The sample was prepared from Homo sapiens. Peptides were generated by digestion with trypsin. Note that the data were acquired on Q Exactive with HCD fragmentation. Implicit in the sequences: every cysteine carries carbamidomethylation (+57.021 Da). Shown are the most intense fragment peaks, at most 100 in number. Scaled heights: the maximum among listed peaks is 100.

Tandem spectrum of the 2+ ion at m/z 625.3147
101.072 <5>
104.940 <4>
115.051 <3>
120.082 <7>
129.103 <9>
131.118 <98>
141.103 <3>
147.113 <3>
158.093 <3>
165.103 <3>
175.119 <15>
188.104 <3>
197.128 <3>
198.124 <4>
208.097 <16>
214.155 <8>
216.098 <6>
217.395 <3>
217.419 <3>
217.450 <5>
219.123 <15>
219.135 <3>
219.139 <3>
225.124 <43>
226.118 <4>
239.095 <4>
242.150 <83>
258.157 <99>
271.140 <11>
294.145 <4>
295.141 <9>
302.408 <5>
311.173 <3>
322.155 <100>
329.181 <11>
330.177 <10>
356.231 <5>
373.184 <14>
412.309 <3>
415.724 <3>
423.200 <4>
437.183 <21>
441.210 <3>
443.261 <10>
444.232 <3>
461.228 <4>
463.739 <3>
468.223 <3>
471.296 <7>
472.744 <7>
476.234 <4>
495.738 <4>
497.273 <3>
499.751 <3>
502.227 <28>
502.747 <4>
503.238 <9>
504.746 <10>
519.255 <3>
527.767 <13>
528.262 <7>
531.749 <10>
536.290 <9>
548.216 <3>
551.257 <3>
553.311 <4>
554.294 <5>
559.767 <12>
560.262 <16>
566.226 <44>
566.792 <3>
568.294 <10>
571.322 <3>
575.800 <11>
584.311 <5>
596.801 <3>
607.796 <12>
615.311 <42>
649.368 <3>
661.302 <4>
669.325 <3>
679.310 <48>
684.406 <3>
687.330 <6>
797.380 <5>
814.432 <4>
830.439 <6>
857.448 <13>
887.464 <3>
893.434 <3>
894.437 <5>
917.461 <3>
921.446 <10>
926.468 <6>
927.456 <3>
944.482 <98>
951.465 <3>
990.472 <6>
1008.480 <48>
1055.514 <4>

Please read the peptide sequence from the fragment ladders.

With m/z 625.3147 and charge 2+, the precursor has a neutral mass of 1248.615 Da.

y ions: C-terminus first, starting mass water plus a proton (19.018):
y1 175.119: +156.101 = R
y2 322.155: +147.036 = M(+15.99)
y3 437.183: +115.028 = D
y4 566.226: +129.043 = E
y5 679.310: +113.084 = L/I
y? 921.446: +242.136 = a mass that would fit E + L/I, or K + N
y? 1008.480: +87.034 = S
From the final y ion to the whole peptide (MH+): 241.14 = a mass that would fit L/I + Q

b ions: N-terminus first, starting mass one proton (1.007):
b2 242.150: +241.143 = a mass that would fit L/I + Q
b3 329.181: +87.031 = S
b? 571.322: +242.141 = a mass that would fit E + L/I, or K + N
b? 684.406: +113.084 = L/I

What the steps support is [241.143 Da]S[242.141 Da]LEDM[Oxidation]R; they leave the rest open. Any L could be I.

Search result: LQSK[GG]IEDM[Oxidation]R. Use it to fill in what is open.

241.143 = LQ (calculated 241.143)
242.141 = K[GG] (calculated 242.138)
Total: 1248.613 Da calculated, 1248.615 Da from the precursor.

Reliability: firm
Annotation:
* 322.155 = y2+
* 258.157 = y2-CH4SO+
* 944.482 = y7-CH4SO+
* 242.150 = b2+
* 1008.480 = y7+
* 679.310 = y5+
* 566.226 = y4+
* 225.124 = b2-NH3+
* 615.311 = y5-CH4SO+
* 502.227 = y4-CH4SO+
* 437.183 = y3+
* 560.262 = y8-NH3++
* 175.119 = y1+
* 373.184 = y3-CH4SO+
* 857.448 = y6-CH4SO+
* 559.767 = y8-H2O++
* 329.181 = b3+
* 921.446 = y6+
* 330.177 = int SK[GG]
* 443.261 = int SK[GG]I
* 504.746 = y7++
* 214.155 = a2+
* 472.744 = y7-CH4SO++
* 216.098 = int QS
* 990.472 = y7-H2O+
* 356.231 = int K[GG]I
* 101.072 = Imm-Q
* 554.294 = b4-NH3+
* 461.228 = y6++
* 553.311 = b4-H2O+
* 661.302 = y5-H2O+
* 495.738 = y7-H2O++
* 548.216 = y4-H2O+
* 158.093 = y1-NH3+
* 311.173 = b3-H2O+
* 188.104 = int QS-CO
* 571.322 = b4+
* 684.406 = b5+